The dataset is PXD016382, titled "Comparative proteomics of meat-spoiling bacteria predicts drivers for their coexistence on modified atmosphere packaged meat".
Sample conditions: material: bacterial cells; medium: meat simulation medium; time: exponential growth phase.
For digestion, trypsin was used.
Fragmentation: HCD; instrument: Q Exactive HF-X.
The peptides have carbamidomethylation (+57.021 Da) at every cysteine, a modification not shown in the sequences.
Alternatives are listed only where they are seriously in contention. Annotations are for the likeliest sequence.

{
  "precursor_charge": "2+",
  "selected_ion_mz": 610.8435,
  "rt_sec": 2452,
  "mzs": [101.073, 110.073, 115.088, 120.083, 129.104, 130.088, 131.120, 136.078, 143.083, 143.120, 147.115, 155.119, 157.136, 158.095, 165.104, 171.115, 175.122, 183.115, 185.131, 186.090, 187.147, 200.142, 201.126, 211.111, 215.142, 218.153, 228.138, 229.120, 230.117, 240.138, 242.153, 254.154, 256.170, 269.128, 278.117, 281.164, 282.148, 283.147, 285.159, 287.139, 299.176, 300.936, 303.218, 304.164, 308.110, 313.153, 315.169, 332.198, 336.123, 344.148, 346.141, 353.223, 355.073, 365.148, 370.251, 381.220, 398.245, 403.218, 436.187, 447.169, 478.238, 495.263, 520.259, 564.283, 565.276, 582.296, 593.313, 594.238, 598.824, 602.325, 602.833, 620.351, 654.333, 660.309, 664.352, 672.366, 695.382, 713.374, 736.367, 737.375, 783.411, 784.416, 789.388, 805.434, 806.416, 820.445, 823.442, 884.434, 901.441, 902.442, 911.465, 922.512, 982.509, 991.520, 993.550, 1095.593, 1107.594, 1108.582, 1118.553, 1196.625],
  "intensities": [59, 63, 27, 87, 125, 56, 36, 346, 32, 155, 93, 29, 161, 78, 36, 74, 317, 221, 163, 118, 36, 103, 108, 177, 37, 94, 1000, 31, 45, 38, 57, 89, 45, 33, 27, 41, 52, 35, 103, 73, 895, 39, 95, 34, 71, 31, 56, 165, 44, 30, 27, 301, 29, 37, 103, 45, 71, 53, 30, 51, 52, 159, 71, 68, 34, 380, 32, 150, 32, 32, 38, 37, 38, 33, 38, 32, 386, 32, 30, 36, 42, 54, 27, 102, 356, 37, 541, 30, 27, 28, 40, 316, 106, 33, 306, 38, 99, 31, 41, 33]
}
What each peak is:
y1	147.115
y2	218.153
y3	332.198
y4	495.263
y5	582.296
y6	695.382
y7	823.442
y8	922.512
y9	993.550
y10	1107.594
b2	228.138
b3	299.176
b4	398.245
y1-H2O	129.104
y1-NH3	130.088
y2-NH3	201.126
y3-NH3	315.169
y4-NH3	478.238
y5-H2O	564.283
y7-H2O	805.434
y7-NH3	806.416
y7-H2O^2	403.218
b2-NH3	211.111
b3-H2O	281.164
b3-NH3	282.148
b4-NH3	381.220
a2	200.142
a4	370.251
prec-NH3^2	602.325
AV-CO internal	143.120
NA-CO internal	158.095
AV internal	171.115
NA internal	186.090
QL internal	242.153
YN internal	278.117
NAV internal	285.159
SYN internal	365.148
SYNA internal	436.187
Imm-Q	101.073
Imm-Y	136.078
Ranked matches:
1) LNAVQLSYNAK (almost certain, 99%)
Modifications: none
Calculated mass: 1219.6561 Da
Precursor mass error: +13.4 ppm
Share of listed intensity explained: 67%
Cleavages seen: 10 of 10
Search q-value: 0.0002
Protein: Elongation factor 4 (lepA, A0A1D2JX39)
Observed mass: 1219.672 Da